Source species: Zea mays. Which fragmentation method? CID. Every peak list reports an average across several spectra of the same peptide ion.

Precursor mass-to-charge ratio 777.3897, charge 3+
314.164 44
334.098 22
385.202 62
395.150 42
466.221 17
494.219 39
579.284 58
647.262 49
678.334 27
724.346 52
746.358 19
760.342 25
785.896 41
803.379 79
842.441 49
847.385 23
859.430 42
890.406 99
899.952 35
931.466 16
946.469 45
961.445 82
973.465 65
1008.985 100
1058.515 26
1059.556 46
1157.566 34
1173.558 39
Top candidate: (ac)-ATVAM(ox)DISKPTPVASGDEAAAAAK
ID confidence: confident, 99%
Modifications: acetylation on the N-terminus and oxidation on M5
Elemental formula: C98H164N26O37S
Order not fixed by the main ion series: A1-T2, P10-T11, P12-V13, D17-K24
Interpreted peaks:
314.164 44 b3
334.098 22 internal-AM(ox)D
385.202 62 b4
395.150 42 ?
466.221 17 ?
494.219 39 ?
579.284 58 y13^2+
647.262 49 b6
678.334 27 y15^2+
724.346 52 ?
746.358 19 y8
760.342 25 b7
785.896 41 y17^2+
803.379 79 y9
842.441 49 y18^2+
847.385 23 b8
859.430 42 ?
890.406 99 y10
899.952 35 y19^2+
931.466 16 ?
946.469 45 ?
961.445 82 y11
973.465 65 y20^2+
1008.985 100 y21^2+
1058.515 26 y22^2+
1059.556 46 ?
1157.566 34 y13
1173.558 39 b11